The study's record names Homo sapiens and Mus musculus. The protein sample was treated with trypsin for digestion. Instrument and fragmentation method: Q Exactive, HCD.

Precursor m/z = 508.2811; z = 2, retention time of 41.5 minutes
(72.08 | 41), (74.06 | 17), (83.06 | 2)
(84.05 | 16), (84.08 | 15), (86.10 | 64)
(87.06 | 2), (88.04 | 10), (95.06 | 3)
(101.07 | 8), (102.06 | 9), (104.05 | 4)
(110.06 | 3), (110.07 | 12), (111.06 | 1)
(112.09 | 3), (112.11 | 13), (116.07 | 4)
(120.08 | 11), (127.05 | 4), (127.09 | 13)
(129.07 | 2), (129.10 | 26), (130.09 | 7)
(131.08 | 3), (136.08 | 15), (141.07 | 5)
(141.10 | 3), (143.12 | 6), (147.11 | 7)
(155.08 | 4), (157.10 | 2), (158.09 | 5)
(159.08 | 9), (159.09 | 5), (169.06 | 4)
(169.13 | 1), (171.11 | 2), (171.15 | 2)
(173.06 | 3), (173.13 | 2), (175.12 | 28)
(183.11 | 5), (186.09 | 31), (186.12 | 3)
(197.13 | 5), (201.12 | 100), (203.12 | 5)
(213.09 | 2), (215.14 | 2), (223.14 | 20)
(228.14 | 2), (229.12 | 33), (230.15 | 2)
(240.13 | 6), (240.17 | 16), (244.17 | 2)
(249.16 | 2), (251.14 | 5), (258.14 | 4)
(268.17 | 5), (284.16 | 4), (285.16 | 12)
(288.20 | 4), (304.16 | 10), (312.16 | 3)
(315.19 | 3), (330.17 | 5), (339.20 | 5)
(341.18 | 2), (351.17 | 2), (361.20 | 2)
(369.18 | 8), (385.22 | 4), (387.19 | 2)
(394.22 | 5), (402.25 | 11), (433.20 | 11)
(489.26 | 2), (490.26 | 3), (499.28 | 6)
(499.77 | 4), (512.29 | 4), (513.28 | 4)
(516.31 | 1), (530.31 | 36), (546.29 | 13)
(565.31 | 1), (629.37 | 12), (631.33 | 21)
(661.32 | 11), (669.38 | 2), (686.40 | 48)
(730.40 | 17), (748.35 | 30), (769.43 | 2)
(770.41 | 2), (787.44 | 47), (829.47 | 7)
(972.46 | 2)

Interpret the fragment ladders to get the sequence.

A precursor at m/z 508.2811 with charge 2+ means a neutral mass of 1014.548 Da.

Stepping through the y ions from the C-terminus, beginning from water plus a proton (19.018):
y1 175.12: +156.10 = R
y2 288.20: +113.08 = L/I
y3 402.25: +114.05 = N
y4 530.31: +128.06 = Q
y5 629.37: +99.06 = V
y6 686.40: +57.03 = G
y7 787.44: +101.04 = T
Step from the last y ion to MH+: 228.11 = a gap (could be D + L/I, or E + V, in either order)

From the N-terminus, the b series, with one proton (1.007) as its origin:
b2 229.12: +228.11 = a gap (could be D + L/I, or E + V, or M + P, in either order)
b3 330.17: +101.05 = T
b4 387.19: +57.02 = G

So far the sequence reads {228.11}TGVQNLR, with masses in place of the unread parts. L stands for leucine or isoleucine, which have the same mass.

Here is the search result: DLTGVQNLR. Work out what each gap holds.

DL accounts for the 228.11 gap (calc. 228.111).
Peptide mass: 1014.546 Da (calculated).

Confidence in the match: confident
Peaks accounted for: 201.12 [a2], 86.10 [Imm-L/I], 686.40 [y6], 787.44 [y7], 72.08 [Imm-V], 530.31 [y4], 229.12 [b2], 175.12 [y1], 129.10 [int GV-CO], 74.06 [Imm-T], 84.05 [Imm-Q-NH3], 629.37 [y5], 285.16 [int GVQ], 402.25 [y3], 88.04 [a1], 159.08 [int TG], 101.07 [Imm-Q], 369.18 [b4-H2O], 499.28 [precursor-H2O++], 240.13 [int TGV-H2O], 158.09 [y1-NH3], 330.17 [b3], 141.07 [int TG-H2O], 197.13 [int LT-H2O], 394.22 [y7++], 385.22 [y3-NH3], 288.20 [y2], 499.77 [precursor-NH3++], 258.14 [int TGV], 513.28 [y4-NH3], 315.19 [y5++], 312.16 [b3-H2O], 112.09 [Imm-R-NH3], 131.08 [int TG-CO], 770.41 [y7-NH3], 228.14 [int VQ], 769.43 [y7-H2O], 87.06 [Imm-N], 215.14 [int LT], 387.19 [b4], 157.10 [int GV]